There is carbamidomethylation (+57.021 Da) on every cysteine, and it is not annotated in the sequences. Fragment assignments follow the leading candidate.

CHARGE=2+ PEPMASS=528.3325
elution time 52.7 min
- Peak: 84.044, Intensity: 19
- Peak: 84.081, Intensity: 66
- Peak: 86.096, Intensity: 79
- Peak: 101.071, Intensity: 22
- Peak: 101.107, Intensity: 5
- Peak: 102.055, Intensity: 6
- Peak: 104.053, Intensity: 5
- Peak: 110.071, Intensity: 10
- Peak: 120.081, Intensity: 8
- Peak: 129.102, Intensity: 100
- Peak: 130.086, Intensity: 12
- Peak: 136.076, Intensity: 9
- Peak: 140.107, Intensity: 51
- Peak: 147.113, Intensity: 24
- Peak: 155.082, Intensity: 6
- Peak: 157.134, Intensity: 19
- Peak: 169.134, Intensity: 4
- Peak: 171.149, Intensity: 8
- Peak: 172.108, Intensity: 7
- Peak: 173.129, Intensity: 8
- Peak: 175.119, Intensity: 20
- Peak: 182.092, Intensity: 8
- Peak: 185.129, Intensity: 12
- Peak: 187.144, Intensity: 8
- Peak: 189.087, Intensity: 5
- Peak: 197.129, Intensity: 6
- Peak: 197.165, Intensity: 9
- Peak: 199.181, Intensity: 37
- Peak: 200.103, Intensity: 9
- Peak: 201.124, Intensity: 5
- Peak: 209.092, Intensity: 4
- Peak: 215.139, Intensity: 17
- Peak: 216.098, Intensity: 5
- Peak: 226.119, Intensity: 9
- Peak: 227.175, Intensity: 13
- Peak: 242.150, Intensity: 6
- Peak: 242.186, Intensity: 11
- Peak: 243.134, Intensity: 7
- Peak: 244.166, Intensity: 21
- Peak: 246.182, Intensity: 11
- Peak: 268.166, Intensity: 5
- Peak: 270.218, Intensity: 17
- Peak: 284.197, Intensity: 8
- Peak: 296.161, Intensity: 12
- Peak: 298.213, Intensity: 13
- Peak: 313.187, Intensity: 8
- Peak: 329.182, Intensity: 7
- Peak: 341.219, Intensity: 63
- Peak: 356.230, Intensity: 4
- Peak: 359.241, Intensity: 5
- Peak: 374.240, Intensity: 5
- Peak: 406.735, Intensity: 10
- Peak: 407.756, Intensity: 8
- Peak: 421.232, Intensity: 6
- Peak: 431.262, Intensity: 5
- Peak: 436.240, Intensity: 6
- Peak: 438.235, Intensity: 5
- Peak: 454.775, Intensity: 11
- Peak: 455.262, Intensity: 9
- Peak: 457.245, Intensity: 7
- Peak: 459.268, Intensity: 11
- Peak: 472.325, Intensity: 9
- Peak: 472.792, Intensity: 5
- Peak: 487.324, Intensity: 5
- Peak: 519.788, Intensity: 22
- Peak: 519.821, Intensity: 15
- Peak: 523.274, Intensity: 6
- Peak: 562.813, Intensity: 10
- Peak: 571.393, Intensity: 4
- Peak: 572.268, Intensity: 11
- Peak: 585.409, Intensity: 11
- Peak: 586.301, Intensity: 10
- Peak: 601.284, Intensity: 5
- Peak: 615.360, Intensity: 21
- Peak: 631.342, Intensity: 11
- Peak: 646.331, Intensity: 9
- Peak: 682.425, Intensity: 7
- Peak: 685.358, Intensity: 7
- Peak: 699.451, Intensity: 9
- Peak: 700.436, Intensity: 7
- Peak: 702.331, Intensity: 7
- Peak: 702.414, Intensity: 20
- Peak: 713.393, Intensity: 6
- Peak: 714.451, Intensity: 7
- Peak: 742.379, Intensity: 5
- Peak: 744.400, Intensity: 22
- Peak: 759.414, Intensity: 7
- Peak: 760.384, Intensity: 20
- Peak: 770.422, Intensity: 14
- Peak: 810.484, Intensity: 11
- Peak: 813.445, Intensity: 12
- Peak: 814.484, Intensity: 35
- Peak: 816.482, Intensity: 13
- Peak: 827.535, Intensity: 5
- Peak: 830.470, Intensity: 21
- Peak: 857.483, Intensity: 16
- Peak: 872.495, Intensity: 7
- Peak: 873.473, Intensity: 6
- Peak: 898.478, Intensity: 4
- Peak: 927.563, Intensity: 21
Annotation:
* 175.119 = y_1 +R
* 359.241 = y_2 +K(prop)
* 472.325 = y_3 +I
* 585.409 = y_4 +L
* 700.436 = y_5 +D
* 814.484 = y_6 +N
* 927.563 = y_7 +L
* 242.186 = b_2 +KL
* 356.230 = b_3 +N
* 682.425 = y_5-H2O
* 101.107 = a_1
* 519.821 = parent-NH3++
* 84.081 = imm(K-NH3)
* 86.096 = imm(L/I)
Candidates:
1) KLNDLIK(prop)R - 75%

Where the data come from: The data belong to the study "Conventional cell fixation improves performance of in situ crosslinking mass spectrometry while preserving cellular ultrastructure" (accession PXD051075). The study covers Escherichia coli and Homo sapiens. Recorded for this sample: strain: A549; material: cells; treatment: 4% formaldehyde fixation; dose: 1 mM labeling reagent; time: 30 min labeling; medium: Ham's F-12K with 10% FBS. Peptides were produced with trypsin as the protease. Data were collected with HCD fragmentation on Orbitrap Eclipse.